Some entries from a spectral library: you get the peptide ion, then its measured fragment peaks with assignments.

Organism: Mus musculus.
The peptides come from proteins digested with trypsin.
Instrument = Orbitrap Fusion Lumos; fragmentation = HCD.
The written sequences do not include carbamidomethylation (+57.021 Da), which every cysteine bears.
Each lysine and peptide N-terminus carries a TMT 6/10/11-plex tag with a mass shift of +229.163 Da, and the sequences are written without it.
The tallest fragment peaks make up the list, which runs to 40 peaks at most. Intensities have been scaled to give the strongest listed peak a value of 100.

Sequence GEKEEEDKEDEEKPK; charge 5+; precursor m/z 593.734
178.2048 5
230.1702 17 tag ion
415.7970 4 y3++
473.3287 14 y2+
480.3185 3 y4++
544.8397 12 y5++
564.0048 12 y8+++
579.9182 3
580.8143 3 b6++
581.3152 3 b6++ M+1
590.3315 4 parent-NH3^5
602.3513 3 y6++
624.0856 3
626.3294 12 b10+++
638.3273 15 b7++
652.8521 3
684.6256 7
684.8752 21
685.1264 9
698.1299 5
698.3791 13
698.6295 9
702.3837 23
702.6341 78
702.8840 100
703.1349 81
709.8827 4
710.1326 4
766.9403 3
768.4445 4
779.0690 3
860.1205 4
860.4274 3
860.7892 3
860.9274 4
861.1235 5
877.7929 3
878.1257 6
883.4661 11
1251.6431 3
Certainty: 99%